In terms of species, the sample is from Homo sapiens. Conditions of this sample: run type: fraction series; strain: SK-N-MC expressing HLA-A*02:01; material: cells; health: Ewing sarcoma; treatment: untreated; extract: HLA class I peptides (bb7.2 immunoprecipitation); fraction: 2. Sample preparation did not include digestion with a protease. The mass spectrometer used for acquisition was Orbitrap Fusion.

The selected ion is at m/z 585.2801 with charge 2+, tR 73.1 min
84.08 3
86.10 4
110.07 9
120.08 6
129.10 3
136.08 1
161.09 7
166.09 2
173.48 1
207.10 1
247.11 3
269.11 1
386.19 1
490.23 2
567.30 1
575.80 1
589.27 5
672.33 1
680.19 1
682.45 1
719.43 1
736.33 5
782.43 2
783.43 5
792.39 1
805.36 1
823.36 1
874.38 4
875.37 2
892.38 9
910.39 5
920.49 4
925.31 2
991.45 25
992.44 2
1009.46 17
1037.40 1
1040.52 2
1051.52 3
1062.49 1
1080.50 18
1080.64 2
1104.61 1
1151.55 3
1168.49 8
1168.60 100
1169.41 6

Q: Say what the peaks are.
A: 161.09 = y(2) +AA; 247.11 = b(2) +VM(ox); 589.27 = b(5) +LDN; 736.33 = b(6) +F; 823.36 = b(7) +S; 910.39 = b(8) +S; 1009.46 = b(9) +V; 1080.50 = b(10) +A; 672.33 = b(6)-CH4SO; 805.36 = b(7)-H2O; 892.38 = b(8)-H2O; 991.45 = b(9)-H2O; 992.44 = b(9)-NH3; 1062.49 = b(10)-H2O; 490.23 = internal-LDNF; 86.10 = Imm-L/I; 120.08 = Imm-F

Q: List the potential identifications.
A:
1) VM(ox)LDNFSSVAA (confident)